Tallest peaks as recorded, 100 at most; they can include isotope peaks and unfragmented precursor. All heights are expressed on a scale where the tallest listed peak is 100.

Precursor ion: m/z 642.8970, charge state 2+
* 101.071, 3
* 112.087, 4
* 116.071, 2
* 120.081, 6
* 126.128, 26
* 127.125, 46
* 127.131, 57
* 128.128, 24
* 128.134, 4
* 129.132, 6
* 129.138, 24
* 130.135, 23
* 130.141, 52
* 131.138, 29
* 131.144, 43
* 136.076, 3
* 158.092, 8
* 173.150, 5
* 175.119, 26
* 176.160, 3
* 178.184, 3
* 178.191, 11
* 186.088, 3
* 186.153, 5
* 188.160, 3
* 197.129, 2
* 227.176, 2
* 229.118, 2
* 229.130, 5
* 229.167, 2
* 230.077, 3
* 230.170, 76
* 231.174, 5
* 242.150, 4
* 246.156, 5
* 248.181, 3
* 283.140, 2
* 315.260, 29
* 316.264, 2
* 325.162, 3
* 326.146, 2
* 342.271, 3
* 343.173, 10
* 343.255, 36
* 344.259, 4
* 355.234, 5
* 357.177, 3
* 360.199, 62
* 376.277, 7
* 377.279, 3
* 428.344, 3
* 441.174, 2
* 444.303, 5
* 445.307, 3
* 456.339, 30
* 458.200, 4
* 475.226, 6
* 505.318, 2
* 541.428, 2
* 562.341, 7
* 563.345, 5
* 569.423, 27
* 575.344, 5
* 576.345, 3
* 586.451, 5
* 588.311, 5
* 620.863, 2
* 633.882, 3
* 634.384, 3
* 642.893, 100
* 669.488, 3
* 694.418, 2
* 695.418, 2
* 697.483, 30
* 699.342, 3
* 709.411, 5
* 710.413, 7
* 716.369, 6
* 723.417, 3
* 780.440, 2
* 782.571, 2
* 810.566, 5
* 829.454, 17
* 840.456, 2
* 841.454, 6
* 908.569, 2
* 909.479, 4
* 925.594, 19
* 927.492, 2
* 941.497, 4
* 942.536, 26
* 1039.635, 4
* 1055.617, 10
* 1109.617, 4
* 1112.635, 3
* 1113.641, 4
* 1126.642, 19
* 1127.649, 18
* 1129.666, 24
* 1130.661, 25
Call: (+229.16)-ILLQIDNAR (95%)
Mods: a TMT 6/10/11-plex tag on the N-terminus; Molecular formula: C54[13C]4H102N15[15N]O16; Calculated monoisotopic mass: 1283.7764 Da; Precursor mass error: +2.4 ppm; Intensity explained: 78%; Measured neutral mass: 1283.779 Da; Residues whose order the peaks leave open: none
Matched peaks:
y1	175.119
y2	246.156
y3	360.199
y4	475.226
y5	588.311
y6	716.369
y7	829.454
y8	942.536
b1	343.255
b2	456.339
b3	569.423
b4	697.483
b5	810.566
b6	925.594
b7	1039.635
y1-NH3	158.092
y2-NH3	229.130
y3-NH3	343.173
y4-NH3	458.200
y6-NH3	699.342
b6-NH3	908.569
a1	315.260
a2	428.344
a3	541.428
a4	669.488
a5	782.571
prec++	642.893
internal-NA	186.088
internal-LL	227.176
internal-ID	229.118
internal-DN	230.077
internal-LQ	242.150
internal-LLQ	355.234
internal-QID	357.177
imm(Q)	101.071
imm(R-NH3)	112.087
intact tag	230.170
reporter ion	126.128
reporter ion	127.125
reporter ion	127.131
reporter ion	128.128
reporter ion	128.134
reporter ion	129.132
reporter ion	129.138
reporter ion	130.135
reporter ion	130.141
reporter ion	131.138
reporter ion	131.144
intact tag iso1	231.174
a1 iso1	316.264
b1 iso1	344.259

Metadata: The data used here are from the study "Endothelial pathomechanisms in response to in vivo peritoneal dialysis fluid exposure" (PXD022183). The sample was taken from Homo sapiens. The study examines how exposure to conventional glucose-based peritoneal dialysis fluid changes the proteome of peritoneal vascular endothelium. Omental arterioles were micro-dissected from biopsies of children on peritoneal dialysis and of age-matched controls with normal renal function, then compared by TMT multiplexed proteomics; a parallel in vitro endothelial cell model tested dialysis fluid with and without alanyl-glutamine. Proteolysis: trypsin. The measurements used Q Exactive as the mass spectrometer and HCD for fragmentation.